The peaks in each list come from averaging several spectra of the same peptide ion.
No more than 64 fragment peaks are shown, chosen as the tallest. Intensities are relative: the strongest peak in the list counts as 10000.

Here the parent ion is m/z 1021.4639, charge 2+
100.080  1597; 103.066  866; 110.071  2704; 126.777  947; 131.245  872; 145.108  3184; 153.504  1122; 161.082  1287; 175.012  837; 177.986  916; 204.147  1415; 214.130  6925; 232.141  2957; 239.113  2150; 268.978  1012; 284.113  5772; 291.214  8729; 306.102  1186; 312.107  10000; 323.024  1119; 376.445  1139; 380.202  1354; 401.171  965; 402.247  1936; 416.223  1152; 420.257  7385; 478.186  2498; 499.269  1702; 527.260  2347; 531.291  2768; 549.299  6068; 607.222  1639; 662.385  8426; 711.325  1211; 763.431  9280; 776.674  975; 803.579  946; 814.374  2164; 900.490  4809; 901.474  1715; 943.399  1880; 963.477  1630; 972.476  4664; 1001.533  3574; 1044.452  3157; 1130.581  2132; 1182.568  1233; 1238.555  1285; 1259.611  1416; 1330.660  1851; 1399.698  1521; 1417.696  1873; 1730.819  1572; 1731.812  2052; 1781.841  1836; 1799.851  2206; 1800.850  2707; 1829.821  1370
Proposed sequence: (itraq4)-S(ph)PSESAEETHTLEEK(itraq4)
Confidence in the match: secure, 99%
Mods: an iTRAQ 4-plex tag on the N-terminus, phosphorylation on S1 and an iTRAQ 4-plex tag on K15
Chemical formula: C76[13C]6H133N20[15N]2O36P
Monoisotopic mass: 2040.9132 Da
Share of listed intensity explained: 68%
Backbone bonds with an ion: 12 of 14
Source protein: Ran-binding protein 3 (Ranbp3, Q9CT10)
Annotated peaks: 110.071 -> H immonium; 145.108 -> intact tag; 239.113 -> internal-TH; 284.113 -> a1; 291.214 -> y1; 312.107 -> b1; 401.171 -> internal-PSES; 402.247 -> y2-H2O; 420.257 -> y2; 478.186 -> b3-H2O; 527.260 -> b4-H3PO4; 531.291 -> y3-H2O; 549.299 -> y3; 607.222 -> b4-H2O; 662.385 -> y4; 763.431 -> y5; 814.374 -> b7-H3PO4; 900.490 -> y6; 972.476 -> p-H3PO4++; 1001.533 -> y7; 1044.452 -> b9-H3PO4; 1130.581 -> y8; 1259.611 -> y9; 1330.660 -> y10; 1417.696 -> y11; 1730.819 -> y14; 1731.812 -> y14 isotope

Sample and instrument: Organism(s): Mus musculus. MS/MS fragmentation: HCD.